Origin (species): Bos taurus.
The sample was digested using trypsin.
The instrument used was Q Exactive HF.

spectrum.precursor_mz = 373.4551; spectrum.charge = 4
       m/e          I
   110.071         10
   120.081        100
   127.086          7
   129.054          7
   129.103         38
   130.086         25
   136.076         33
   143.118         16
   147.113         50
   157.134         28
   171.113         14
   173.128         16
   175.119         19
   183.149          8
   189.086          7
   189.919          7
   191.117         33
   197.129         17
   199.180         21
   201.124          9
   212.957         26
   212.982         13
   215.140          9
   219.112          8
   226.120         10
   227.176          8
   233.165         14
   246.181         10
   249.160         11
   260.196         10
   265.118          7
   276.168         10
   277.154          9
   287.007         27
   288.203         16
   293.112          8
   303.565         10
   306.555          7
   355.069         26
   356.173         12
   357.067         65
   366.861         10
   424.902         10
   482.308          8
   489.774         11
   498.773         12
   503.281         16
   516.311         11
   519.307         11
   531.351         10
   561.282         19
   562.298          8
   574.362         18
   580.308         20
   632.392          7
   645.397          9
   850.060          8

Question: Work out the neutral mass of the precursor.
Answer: 1489.791 Da, obtained as 4 × (m/z − 1.00728).

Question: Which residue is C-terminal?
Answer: K, that is, lysine.

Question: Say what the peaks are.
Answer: y1 at 147.113, y2 at 246.181, y3^2 at 173.128, y4 at 482.308, y8^2 at 498.773, y9^2 at 580.308, y10^3 at 424.902, b2 at 219.112, y1-H2O at 129.103, y1-NH3 at 130.086, y8-H2O^2 at 489.774, a2 at 191.117, imm(H) at 110.071, imm(F) at 120.081, imm(Y) at 136.076

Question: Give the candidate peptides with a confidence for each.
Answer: AFLYEQEKHVVK
Confidence: 99%

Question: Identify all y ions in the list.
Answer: y1, y2, y3, y4, y8, y9 and y10.

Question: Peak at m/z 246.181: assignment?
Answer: The peak at m/z 246.181 is the ion y2, which here means the last 2 residues (VK), charge 1+.

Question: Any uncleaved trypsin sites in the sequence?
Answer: The number of missed sites is 1: after K8.